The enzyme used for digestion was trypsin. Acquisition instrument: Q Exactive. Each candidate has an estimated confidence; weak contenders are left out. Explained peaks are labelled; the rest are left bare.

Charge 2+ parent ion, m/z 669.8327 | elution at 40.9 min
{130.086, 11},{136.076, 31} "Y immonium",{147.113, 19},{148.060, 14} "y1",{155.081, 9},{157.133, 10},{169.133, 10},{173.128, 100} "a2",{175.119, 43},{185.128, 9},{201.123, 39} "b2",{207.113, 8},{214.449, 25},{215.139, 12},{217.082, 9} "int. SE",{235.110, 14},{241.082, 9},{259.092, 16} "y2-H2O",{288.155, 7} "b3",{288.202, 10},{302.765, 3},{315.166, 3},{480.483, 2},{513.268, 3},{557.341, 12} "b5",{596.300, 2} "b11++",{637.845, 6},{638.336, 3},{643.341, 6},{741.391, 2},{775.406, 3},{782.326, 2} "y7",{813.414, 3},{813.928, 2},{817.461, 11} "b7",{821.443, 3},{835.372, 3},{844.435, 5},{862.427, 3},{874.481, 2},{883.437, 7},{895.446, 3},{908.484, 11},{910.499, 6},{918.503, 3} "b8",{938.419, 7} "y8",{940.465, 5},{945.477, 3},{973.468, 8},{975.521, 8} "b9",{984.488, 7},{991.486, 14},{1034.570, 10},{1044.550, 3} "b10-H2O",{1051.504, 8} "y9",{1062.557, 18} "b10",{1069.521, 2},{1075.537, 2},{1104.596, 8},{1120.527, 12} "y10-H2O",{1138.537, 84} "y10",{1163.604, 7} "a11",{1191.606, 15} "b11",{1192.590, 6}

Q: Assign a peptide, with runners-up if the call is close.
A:
1) TVSIRPYTGSEE (very strong, 99%)

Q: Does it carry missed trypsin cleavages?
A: No site was missed.